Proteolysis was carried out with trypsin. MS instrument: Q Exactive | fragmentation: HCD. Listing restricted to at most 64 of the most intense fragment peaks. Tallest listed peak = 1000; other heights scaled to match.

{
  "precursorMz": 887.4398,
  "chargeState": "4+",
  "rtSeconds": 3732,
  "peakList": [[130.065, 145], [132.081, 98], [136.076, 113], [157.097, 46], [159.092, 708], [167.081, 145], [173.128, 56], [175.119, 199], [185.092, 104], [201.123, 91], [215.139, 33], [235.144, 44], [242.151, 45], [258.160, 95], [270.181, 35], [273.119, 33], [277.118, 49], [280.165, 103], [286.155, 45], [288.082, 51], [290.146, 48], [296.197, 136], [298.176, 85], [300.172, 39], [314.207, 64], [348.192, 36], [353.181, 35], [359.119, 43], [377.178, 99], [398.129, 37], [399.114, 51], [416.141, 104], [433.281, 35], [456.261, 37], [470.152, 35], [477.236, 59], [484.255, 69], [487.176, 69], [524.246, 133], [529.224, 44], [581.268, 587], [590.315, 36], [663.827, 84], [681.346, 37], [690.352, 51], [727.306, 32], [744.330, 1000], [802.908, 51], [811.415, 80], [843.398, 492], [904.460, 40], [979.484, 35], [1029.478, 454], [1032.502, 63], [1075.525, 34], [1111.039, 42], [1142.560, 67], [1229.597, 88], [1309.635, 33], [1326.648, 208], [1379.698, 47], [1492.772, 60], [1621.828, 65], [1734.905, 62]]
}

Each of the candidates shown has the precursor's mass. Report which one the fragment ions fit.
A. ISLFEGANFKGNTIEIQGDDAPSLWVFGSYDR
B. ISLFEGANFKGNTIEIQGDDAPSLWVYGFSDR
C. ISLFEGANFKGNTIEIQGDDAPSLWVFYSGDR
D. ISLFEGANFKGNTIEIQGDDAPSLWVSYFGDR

B = ISLFEGANFKGNTIEIQGDDAPSLWVYGFSDR. Per candidate, the matched b and y ions number 21 for A, 24 for B, 21 for C and 21 for D.

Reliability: confident, 99%
Marked peaks:
mz,ion
744.33,y6
159.09,W immonium
581.27,y5
843.40,y7
1029.48,y8
1326.65,y11
175.12,y1
167.08,PS-H2O internal
296.20,b3-H2O
524.25,y4
136.08,Y immonium
185.09,PS internal
416.14,QGDD internal
280.17,PSL-H2O internal
377.18,y3
258.16,WV-CO internal
201.12,b2
1229.60,y10
298.18,PSL internal
663.83,y11^2+
811.42,b15^2+
484.26,PSLW internal
1142.56,y9
1621.83,b15
314.21,b3
1734.91,b16
1492.77,b14
477.24,SLFE internal
173.13,a2
690.35,b13^2+
288.08,GDD internal
802.91,b15-NH3^2+
277.12,FE internal
290.15,y2
1379.70,b13
157.10,PS-CO internal
242.15,IQ internal
286.16,WV internal
359.12,GDDA internal
1111.04,b21^2+
300.17,LW internal
681.35,b13-H2O^2+
348.19,SLF internal
590.32,b5
979.48,b9
1075.53,b20^2+
215.14,TI internal
273.12,y2-NH3
727.31,y6-NH3